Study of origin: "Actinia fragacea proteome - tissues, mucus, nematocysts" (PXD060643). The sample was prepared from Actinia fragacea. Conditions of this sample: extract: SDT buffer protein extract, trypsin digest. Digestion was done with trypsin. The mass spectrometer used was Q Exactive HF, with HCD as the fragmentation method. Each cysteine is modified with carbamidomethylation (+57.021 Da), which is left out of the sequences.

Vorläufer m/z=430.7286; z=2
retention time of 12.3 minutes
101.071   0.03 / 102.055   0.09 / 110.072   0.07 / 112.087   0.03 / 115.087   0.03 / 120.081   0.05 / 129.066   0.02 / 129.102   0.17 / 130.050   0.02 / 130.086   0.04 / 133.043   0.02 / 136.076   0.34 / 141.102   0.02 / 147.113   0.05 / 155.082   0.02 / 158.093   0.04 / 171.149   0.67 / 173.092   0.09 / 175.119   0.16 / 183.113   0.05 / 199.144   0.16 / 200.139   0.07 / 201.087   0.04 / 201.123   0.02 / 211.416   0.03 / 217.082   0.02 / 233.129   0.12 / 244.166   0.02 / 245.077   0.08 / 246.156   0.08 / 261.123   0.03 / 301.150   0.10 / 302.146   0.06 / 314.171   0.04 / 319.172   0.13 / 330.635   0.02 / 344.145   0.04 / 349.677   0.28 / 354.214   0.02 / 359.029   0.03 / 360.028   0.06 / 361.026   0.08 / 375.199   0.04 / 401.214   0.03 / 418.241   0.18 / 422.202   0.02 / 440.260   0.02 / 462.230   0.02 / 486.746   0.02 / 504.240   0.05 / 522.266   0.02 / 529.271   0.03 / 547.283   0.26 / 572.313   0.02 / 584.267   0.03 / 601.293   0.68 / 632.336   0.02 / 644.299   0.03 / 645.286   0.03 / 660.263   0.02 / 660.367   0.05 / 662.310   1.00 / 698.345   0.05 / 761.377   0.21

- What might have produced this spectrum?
  VVDEVGSR, probability 0.99

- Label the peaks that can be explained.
  102.055: imm E, 112.087: imm R-NH3, 158.093: y1-NH3, 171.149: a2, 175.119: y1, 199.144: b2, 217.082: DE-CO internal, 245.077: DE internal, 302.146: y3-NH3, 314.171: b3, 319.172: y3, 344.145: VDE internal, 401.214: y4-NH3, 418.241: y4, 529.271: y5-H2O, 547.283: y5, 644.299: y6-H2O, 645.286: y6-NH3, 662.310: y6, 761.377: y7

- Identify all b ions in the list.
  b2 and b3.